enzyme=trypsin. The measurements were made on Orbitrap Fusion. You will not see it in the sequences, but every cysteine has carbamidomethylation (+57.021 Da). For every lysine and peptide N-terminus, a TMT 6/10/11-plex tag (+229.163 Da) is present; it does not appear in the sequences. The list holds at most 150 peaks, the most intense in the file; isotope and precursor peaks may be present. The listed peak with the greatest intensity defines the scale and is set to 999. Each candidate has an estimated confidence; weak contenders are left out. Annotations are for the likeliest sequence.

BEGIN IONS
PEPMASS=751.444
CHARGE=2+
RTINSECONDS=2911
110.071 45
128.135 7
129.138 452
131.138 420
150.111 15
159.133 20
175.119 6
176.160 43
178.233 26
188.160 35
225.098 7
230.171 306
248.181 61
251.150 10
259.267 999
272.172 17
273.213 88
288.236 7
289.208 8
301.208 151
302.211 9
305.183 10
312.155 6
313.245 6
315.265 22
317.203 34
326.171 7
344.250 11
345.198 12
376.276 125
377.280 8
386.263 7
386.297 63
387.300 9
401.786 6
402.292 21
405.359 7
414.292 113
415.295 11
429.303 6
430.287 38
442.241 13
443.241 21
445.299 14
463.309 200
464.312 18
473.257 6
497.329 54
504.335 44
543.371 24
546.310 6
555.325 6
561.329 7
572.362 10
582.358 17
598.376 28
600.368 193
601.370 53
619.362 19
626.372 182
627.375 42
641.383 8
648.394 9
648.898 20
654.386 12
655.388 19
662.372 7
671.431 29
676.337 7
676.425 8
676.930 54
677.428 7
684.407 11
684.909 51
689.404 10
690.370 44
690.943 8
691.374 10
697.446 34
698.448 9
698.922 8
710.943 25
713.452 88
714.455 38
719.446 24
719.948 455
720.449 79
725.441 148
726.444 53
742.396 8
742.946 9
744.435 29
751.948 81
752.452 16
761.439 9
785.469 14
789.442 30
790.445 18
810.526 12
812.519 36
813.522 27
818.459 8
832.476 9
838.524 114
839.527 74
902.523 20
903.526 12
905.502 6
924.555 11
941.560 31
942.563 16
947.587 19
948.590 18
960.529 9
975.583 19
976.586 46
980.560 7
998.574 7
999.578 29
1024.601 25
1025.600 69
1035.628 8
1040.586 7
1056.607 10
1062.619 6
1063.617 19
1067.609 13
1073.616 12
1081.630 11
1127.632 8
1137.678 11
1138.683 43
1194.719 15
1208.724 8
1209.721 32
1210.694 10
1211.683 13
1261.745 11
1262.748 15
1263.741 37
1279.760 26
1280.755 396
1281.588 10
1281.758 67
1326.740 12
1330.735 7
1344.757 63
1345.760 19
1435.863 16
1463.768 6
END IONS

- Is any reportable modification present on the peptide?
  Yes: oxidation on M3.

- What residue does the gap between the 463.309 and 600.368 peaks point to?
  The gap amounts to 137.059; the matching residue is histidine (H) at residue mass 137.059.

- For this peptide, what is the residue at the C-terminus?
  Lysine, i.e. K.

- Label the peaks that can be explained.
    110.07 H immonium
  128.14 reporter
  129.14 reporter
  131.14 reporter
  230.17 intact tag
  273.21 a1
  301.21 b1
  302.21 b1 13C
  376.28 y1
  377.28 y1 13C
  386.30 a2
  387.30 a2 13C
  414.29 b2
  415.30 b2 13C
  445.30 y2-H2O
  463.31 y2
  464.31 y2 13C
  497.33 b3-CH4SO
  561.33 b3
  582.36 y3-H2O
  600.37 y3
  601.37 y3 13C
  626.37 b4-CH4SO
  627.38 b4-CH4SO 13C
  662.37 a4
  690.37 b4
  691.37 b4 13C
  713.45 y4
  714.46 y4 13C
  719.45 prec-CH4SO^2
  725.44 b5-CH4SO
  726.44 b5-CH4SO 13C
  761.44 a5
  789.44 b5
  790.45 b5 13C
  812.52 y5
  813.52 y5 13C
  838.52 b6-CH4SO
  839.53 b6-CH4SO 13C
  902.52 b6
  903.53 b6 13C
  941.56 y6
  942.56 y6 13C
  975.58 b7-CH4SO
  1024.60 y7-CH4SO
  1062.62 b8-CH4SO
  1137.68 y8-CH4SO

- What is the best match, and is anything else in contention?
  ALM[Oxidation]EVLHSK
Assignment confidence: 0.99

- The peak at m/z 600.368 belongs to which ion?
  m/z 600.368, ion y3, the last 3 residues (HSK), charge 1+.

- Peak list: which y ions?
  y1, y2, y3, y4, y5 and y6.